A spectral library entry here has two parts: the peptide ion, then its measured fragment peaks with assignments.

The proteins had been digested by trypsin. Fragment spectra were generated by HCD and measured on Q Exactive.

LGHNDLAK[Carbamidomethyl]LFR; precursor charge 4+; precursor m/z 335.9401
691.419   16 "y5" | 620.383   19 "y4" | 537.241   11 "b5" | 517.291   19 "y8^2" | 435.270   49 "y3" | 424.154   20 "int(GHND)" | 409.889   46 "y10^3" | 402.757   12 "y6^2" | 398.209   16 | 394.881   13 |
390.882   17 "y9^3" | 360.691   8 | 346.214   18 "y5^2" | 323.179   8 | 322.186   24 "y2" | 317.148   12 "b6-NH3^2" | 317.111   12 | 310.697   12 "y4^2" | 289.153   12 | 279.672   8 |
271.142   9 | 249.124   9 | 235.107   16 | 233.041   12 | 230.076   9 "int(ND)" | 207.112   25 | 195.087   33 "int(GH)" | 194.081   9 | 178.060   13 | 175.118   23 "y1" |
171.076   8 | 167.092   16 "int(GH-CO)" | 166.086   17 | 160.042   42 | 159.046   8 | 142.031   47 | 136.075   10 | 129.102   10 | 120.080   100 "immonium F" | 110.071   24 "immonium H"
Probability: 90%